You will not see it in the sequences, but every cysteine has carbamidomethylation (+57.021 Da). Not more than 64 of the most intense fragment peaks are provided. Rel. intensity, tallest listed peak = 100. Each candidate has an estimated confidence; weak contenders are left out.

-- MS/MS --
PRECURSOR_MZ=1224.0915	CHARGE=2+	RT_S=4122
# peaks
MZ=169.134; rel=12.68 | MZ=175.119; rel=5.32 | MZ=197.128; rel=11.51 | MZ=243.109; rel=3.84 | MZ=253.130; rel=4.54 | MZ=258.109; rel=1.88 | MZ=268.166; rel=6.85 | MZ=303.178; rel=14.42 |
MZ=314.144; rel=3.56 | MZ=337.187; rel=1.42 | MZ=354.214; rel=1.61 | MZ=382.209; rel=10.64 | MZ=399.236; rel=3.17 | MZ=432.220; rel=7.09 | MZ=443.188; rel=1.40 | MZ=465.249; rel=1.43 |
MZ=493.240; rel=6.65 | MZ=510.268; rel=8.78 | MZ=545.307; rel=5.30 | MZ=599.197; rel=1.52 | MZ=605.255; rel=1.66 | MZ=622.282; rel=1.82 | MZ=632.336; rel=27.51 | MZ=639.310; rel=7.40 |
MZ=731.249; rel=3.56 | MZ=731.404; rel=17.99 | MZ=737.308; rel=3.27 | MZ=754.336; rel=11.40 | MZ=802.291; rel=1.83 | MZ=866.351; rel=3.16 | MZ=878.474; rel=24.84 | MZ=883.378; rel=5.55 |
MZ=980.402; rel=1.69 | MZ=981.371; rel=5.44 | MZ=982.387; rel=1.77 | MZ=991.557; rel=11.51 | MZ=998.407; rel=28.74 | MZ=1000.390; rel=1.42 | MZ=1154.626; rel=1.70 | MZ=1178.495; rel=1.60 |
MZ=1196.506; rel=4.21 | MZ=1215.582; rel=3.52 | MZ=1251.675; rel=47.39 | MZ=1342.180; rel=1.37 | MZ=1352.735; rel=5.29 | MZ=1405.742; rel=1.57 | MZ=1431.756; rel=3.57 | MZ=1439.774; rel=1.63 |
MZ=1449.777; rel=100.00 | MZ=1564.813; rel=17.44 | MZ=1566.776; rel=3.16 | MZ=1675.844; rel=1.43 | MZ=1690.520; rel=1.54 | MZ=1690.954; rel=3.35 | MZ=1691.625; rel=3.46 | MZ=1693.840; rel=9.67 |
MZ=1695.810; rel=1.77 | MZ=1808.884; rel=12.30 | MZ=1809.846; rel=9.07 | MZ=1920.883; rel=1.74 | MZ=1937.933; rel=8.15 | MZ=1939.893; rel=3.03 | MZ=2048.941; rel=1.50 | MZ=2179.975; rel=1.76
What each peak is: {"1449.777": "y_12", "1251.675": "y_10", "998.407": "b_9", "632.336": "y_5", "878.474": "y_7", "731.404": "y_6", "1564.813": "y_13", "303.178": "y_2", "169.134": "a_2", "1808.884": "y_15", "197.128": "b_2", "991.557": "y_8", "754.336": "b_7", "382.209": "b_4", "1693.840": "y_14", "510.268": "b_5", "1937.933": "y_16", "639.310": "b_6", "432.220": "y_3", "268.166": "b_3", "493.240": "b_5-NH3", "883.378": "b_8", "981.371": "b_9-NH3", "175.119": "y_1", "545.307": "y_4", "1352.735": "y_11", "1196.506": "b_11", "243.109": "NQ internal", "1431.756": "y_12-H2O", "314.144": "ANQ internal", "1215.582": "precursor-NH3 2+", "737.308": "b_7-NH3", "866.351": "b_8-NH3", "258.109": "QE internal", "622.282": "b_6-NH3", "1920.883": "y_16-NH3", "1154.626": "y_9", "980.402": "b_9-H2O", "354.214": "a_4", "1178.495": "b_11-H2O", "2048.941": "y_17-NH3", "1675.844": "y_14-H2O", "443.188": "ANQE internal"}
Interpretation: PVANQEDEDPTPYLFVSLEQR 99%
Calculated mass: 2446.1652 Da | Precursor mass error: +1.3 ppm | Observed mass: 2446.168 Da | Stretches of unproven order: P1-V2

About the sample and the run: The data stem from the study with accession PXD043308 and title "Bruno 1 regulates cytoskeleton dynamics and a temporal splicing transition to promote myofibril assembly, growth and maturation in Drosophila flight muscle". Source organism: Drosophila melanogaster. Recorded for this sample: material: flight muscle. For digestion, trypsin was used. Instrument: Q Exactive HF (fragmentation by HCD).